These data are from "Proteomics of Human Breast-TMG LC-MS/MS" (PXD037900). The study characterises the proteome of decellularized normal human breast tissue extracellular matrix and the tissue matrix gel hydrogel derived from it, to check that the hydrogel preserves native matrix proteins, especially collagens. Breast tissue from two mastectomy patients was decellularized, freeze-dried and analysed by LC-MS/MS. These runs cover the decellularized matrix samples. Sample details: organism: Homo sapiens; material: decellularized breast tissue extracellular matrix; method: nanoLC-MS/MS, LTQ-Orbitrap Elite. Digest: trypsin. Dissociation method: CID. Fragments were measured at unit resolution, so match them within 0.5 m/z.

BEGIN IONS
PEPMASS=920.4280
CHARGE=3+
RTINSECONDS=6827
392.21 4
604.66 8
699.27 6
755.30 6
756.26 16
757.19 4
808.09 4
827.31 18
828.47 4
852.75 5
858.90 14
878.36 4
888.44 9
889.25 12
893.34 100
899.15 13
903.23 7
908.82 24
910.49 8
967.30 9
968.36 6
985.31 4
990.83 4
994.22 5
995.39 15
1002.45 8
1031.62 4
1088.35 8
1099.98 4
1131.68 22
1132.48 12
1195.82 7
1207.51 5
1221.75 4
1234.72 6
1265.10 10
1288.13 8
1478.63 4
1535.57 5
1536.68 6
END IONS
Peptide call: QGPSGASGERGPP[+15.9949]GP[+15.9949]MGPP[+15.9949]GLAGPPGESGR
Reliability: less likely
Competing matches: QGPSGASGERGPP[+15.9949]GPM[+15.9949]GPP[+15.9949]GLAGPPGESGR, less likely; QGPSGASGERGP[+15.9949]P[+15.9949]GPMGPP[+15.9949]GLAGPPGESGR, less likely
Identified fragments under the best match:
* 604.66 = y13 2+
* 699.27 = y7
* 756.26 = y8
* 757.19 = y8 isotope
* 827.31 = y9
* 828.47 = y9 isotope
* 858.90 = y28 3+
* 888.44 = y19 2+
* 967.30 = b11-NH3 or b21 2+
* 995.39 = y21 2+
* 1002.45 = b22 2+
* 1088.35 = y23 2+
* 1131.68 = y24 2+
* 1195.82 = y26 2+
* 1207.51 = y13
* 1478.63 = b16-NH3
* 1535.57 = b17-NH3